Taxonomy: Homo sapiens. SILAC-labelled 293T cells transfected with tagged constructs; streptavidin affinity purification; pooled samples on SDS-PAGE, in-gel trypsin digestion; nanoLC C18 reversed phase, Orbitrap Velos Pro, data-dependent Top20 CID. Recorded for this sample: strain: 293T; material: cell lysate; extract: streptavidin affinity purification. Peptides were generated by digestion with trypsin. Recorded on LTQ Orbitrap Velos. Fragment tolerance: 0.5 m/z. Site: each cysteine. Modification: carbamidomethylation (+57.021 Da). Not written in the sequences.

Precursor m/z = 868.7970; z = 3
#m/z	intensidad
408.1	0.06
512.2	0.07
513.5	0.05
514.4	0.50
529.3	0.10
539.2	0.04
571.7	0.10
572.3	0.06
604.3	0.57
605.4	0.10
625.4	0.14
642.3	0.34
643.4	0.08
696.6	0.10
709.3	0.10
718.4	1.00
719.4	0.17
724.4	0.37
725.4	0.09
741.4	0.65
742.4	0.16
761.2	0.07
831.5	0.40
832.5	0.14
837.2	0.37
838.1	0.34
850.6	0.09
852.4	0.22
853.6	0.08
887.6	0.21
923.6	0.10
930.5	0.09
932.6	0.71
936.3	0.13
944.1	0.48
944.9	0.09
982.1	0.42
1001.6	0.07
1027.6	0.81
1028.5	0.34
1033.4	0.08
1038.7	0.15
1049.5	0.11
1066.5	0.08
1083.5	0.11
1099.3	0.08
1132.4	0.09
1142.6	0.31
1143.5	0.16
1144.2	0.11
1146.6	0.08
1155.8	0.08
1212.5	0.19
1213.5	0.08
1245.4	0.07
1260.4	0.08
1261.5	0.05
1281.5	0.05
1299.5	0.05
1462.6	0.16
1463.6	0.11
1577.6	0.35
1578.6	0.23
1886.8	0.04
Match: FGNPLLVQDVESYDPVLNPVLNR[+6.0201] [99%]
Mods: a heavy SILAC label on R23 | Chemical formula: C112[13C]6H184N30O36 | Monoisotopic mass: 2603.3691 Da | Matched intensity: 79% | Bonds covered: 15 of 22 | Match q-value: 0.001 | Order not shown by the fragments: F1-L5, Q8-V10, N22-R23
Fragment matches: 408.1 = y3; 512.2 = b5-NH3; 514.4 = y9++; 529.3 = b5; 571.7 = y10++; 604.3 = y5; 605.4 = y5 isotope; 642.3 = b6; 643.4 = b6 isotope; 696.6 = y12++; 718.4 = y6; 719.4 = y6 isotope; 741.4 = b7; 742.4 = b7 isotope; 761.2 = y13++; 831.5 = y7; 832.5 = y7 isotope; 852.4 = b8-NH3; 887.6 = b16++; 923.6 = y16-H2O++; 930.5 = y8; 932.6 = y16++; 944.1 = b17++; 982.1 = y17++; 1027.6 = y9; 1028.5 = y9 isotope; 1038.7 = y18++; 1049.5 = b19++; 1066.5 = b10-NH3; 1083.5 = b10; 1099.3 = b20++; 1142.6 = y10; 1146.6 = b21-H2O++; 1155.8 = b21++; 1212.5 = b11 or b22++; 1281.5 = b12-H2O; 1299.5 = b12; 1462.6 = b13; 1463.6 = b13 isotope; 1577.6 = b14; 1578.6 = b14 isotope; 1886.8 = b17